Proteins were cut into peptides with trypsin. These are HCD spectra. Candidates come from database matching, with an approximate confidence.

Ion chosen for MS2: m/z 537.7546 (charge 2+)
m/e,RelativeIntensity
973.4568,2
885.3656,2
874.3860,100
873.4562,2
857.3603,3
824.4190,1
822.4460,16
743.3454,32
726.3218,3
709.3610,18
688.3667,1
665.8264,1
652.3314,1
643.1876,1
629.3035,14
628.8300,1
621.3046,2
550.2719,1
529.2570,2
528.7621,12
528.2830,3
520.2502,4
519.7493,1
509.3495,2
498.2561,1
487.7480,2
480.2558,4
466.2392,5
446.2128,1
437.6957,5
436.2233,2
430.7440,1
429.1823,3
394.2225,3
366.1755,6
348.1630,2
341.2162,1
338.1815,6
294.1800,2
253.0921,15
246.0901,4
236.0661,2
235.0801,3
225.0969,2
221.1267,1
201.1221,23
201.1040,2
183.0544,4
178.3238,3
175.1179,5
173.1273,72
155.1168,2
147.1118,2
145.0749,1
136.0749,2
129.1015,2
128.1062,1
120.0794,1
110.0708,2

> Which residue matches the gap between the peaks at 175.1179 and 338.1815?
A residue mass of 163.0633, that of tyrosine (Y), matches the observed gap of 163.0636.

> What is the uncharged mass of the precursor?
1073.495 Da, the result of (m/z minus 1.00728) times 2.

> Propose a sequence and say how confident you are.
TVMNYQYR
Certainty: 99%

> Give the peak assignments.
175.1179 [y1] | 338.1815 [y2] | 466.2392 [y3] | 629.3035 [y4] | 743.3454 [y5] | 874.3860 [y6] | 437.6957 [y6++] | 973.4568 [y7] | 201.1221 [b2] | 726.3218 [y5-NH3] | 857.3603 [y6-NH3] | 429.1823 [b4-NH3] | 173.1273 [a2] | 246.0901 [int(MN)] | 136.0749 [imm(Y)]

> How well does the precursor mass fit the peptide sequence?
Theory gives m/z 537.7555; the error is then -1.6 ppm.

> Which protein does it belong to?
Mitochondrial carrier protein (Rt10032_c08g3551, A0A511KJ96, Rhodotorula toruloides), residues 110 to 117 (shared; other genes: 2).

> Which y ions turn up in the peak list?
y1, y2, y3, y4, y5, y6 and y7.